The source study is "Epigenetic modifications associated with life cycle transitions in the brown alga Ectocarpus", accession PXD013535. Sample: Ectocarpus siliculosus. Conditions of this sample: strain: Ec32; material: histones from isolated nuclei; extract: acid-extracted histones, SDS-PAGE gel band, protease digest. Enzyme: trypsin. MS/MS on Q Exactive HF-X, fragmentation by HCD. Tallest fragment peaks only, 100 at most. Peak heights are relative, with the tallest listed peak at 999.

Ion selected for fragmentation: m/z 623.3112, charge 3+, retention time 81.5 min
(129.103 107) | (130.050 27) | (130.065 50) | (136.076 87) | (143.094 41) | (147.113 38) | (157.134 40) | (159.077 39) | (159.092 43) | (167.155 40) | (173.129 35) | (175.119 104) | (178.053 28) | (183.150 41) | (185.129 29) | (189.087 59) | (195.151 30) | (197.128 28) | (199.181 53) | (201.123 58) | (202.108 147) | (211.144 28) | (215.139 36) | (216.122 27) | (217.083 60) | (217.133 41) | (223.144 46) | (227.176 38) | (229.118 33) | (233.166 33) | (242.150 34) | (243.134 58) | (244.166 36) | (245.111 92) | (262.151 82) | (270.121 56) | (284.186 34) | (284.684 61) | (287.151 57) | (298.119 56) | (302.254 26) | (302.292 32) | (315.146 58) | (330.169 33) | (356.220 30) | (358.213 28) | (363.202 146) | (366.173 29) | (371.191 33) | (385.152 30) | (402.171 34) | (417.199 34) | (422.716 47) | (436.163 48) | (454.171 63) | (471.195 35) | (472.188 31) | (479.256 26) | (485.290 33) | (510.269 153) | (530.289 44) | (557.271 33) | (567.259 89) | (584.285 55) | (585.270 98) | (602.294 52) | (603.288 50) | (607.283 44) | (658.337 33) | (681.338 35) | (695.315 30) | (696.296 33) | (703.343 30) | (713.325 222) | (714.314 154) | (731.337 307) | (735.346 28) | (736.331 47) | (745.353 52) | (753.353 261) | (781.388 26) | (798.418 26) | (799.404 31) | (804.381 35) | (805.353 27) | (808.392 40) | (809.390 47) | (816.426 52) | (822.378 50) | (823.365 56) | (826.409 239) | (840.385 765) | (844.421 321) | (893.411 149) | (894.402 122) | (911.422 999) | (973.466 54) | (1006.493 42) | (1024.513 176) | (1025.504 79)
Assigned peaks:
y1: 175.119
y2: 262.151
y3: 363.202
y4: 510.269
y6: 753.353
y7: 840.385
y8: 911.422
y9: 1024.513
b2: 315.146
b5: 602.294
b6: 731.337
b7: 844.421
y5-17: 607.283
y6-18: 735.346
y6-17: 736.331
y7-18: 822.378
y7-17: 823.365
y8-18: 893.411
y8-17: 894.402
y9-18: 1006.493
b2-17: 298.119
b3-17: 385.152
b4-18: 471.195
b4-17: 472.188
b5-18: 584.285
b5-17: 585.270
b6-18: 713.325
b6-17: 714.314
b7-18: 826.409
a2: 287.151
a6: 703.343
a7: 816.426
int. IA-28: 157.134
int. AS: 159.077
int. SL-28: 173.129
int. IA: 185.129
int. TS: 189.087
int. LI-28: 199.181
int. SL: 201.123
int. LE-28: 215.139
int. SE: 217.083
int. LI: 227.176
int. LE: 243.134
int. SLE: 330.169
int. LEL: 356.220
int. SSLE: 417.199
W immonium: 159.092
Putative peptide: QWSSLELIASENFTSR, 99%
Modified residues: none | Calculated monoisotopic mass: 1866.9112 Da | Backbone bonds with an ion: 11 of 15 | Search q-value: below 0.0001